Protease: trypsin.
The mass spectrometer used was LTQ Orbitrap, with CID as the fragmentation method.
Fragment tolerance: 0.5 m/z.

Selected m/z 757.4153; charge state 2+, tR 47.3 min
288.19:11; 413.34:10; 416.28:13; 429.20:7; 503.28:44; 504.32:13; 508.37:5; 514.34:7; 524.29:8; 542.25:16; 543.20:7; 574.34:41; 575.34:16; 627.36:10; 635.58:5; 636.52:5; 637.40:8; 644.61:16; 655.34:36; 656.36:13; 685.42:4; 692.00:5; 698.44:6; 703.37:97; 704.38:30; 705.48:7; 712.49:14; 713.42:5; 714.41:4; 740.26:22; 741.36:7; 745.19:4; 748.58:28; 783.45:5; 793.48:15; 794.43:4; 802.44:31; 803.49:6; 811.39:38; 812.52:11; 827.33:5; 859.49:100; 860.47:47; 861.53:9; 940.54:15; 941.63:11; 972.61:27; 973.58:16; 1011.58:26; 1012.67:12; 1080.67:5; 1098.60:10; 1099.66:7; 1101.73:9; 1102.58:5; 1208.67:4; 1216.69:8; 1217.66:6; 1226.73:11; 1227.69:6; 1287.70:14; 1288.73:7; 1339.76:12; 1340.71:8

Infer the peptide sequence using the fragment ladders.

From precursor m/z 757.4153 and charge 2+, the neutral mass comes to 1512.816 Da.

y ladder as read from the C-terminus, with water plus a proton (19.018) as the base:
y2 288.19: +269.17 = a gap consistent with L/I + R
y3 416.28: +128.09 = K/Q
y4 503.28: +87.00 = S
y5 574.34: +71.06 = A
y6 703.37: +129.03 = E
y7 802.44: +99.07 = V
y8 859.49: +57.05 = G
y9 972.61: +113.12 = L/I
y10 1101.73: +129.12 = E
y11 1216.69: +114.96 = D
y12 1287.70: +71.01 = A
Difference between MH+ and the last y ion: 226.12 = a gap consistent with E + P, or L/I + L/I

b series read N-terminus first; origin at a proton (1.007):
b? 413.34: +412.33 = residues not identified by this step
b? 542.25: +128.91 = E
b? 655.34: +113.09 = L/I
b? 712.49: +57.15 = G
b? 811.39: +98.90 = V
b? 940.54: +129.15 = E
b? 1011.58: +71.04 = A
b? 1098.60: +87.02 = S
b? 1226.73: +128.13 = K/Q
b? 1339.76: +113.03 = L/I
MH+ - H2O - last b ion: 156.05 = R

Reading, N- to C-terminus: <226.12>ADELGVEAS(K/Q)LR (unresolved stretches are given as masses). Each L may be isoleucine.

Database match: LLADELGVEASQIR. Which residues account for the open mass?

Gap 226.12 -> LL (226.168)
Peptide mass: 1512.815 Da (calculated).

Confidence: confident
Peak labels: [(859.49, "y8"), (703.37, "y6"), (860.47, "y8 13C"), (503.28, "y4"), (574.34, "y5"), (811.39, "b8"), (655.34, "b6"), (802.44, "y7"), (704.38, "y6 13C"), (748.58, "parent-H2O^2"), (972.61, "y9"), (1011.58, "b10"), (542.25, "b5"), (644.61, "y12^2"), (973.58, "y9 13C"), (575.34, "y5 13C"), (793.48, "b8-H2O"), (940.54, "b9"), (1287.70, "y12"), (712.49, "b7"), (416.28, "y3"), (656.36, "b6 13C"), (504.32, "y4 13C"), (1012.67, "b10 13C"), (1339.76, "b13"), (288.19, "y2"), (812.52, "b8 13C"), (1226.73, "b12"), (941.63, "b9 13C"), (413.34, "b4"), (627.36, "a6"), (1098.60, "b11"), (1101.73, "y10"), (1216.69, "y11"), (1340.71, "b13 13C"), (524.29, "b5-H2O"), (637.40, "b6-H2O"), (1288.73, "y12 13C"), (1099.66, "b11 13C"), (543.20, "b5 13C"), (514.34, "a5"), (803.49, "y7 13C"), (1217.66, "y11 13C"), (1227.69, "b12 13C"), (783.45, "a8"), (1102.58, "y10 13C"), (713.42, "b7 13C"), (1080.67, "b11-H2O"), (692.00, "y13-H2O^2"), (1208.67, "b12-H2O"), (685.42, "y6-H2O"), (794.43, "b8-H2O 13C")]